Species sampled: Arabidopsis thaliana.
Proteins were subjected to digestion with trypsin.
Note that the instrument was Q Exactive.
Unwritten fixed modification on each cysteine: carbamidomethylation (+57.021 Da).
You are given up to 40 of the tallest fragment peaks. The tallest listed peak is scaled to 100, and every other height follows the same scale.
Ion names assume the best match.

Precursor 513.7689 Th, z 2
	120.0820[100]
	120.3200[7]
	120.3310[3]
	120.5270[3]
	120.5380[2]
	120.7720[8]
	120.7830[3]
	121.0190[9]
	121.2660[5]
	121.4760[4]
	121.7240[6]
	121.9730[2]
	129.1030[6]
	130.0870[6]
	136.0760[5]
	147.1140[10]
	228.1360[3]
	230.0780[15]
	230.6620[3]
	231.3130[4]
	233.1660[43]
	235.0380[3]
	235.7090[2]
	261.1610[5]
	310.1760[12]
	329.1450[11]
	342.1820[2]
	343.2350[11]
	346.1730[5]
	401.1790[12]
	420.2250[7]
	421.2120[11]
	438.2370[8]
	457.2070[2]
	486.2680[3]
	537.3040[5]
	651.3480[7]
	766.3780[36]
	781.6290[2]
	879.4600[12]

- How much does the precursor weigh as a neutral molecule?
  Subtract 1.00728 from the m/z and multiply the result by 2: 1025.523 Da.

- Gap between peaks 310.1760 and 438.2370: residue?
  Observed difference: 128.0610. Matching residue: glutamine (Q). Residue mass: 128.0586.

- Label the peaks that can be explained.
  immonium F: 120.0820
a2: 233.1660
y6: 766.3780
DN internal: 230.0780
y2: 310.1760
y7: 879.4600
y3-NH3: 421.2120
DNV internal: 329.1450
y1: 147.1140
y3: 438.2370
y5: 651.3480
y3-H2O: 420.2250
y1-H2O: 129.1030
y1-NH3: 130.0870
immonium Y: 136.0760
y4: 537.3040
b2: 261.1610
VQ internal: 228.1360
DNVQ internal: 457.2070

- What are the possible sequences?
  1. FLDNVQYK [99%]

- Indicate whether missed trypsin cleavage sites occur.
  No missed sites.

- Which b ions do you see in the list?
  b2.

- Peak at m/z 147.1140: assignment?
  The peak at m/z 147.1140 is y1: the last residue (K), charge 1+.

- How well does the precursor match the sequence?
  Calc. m/z 513.7664, error +4.9 ppm.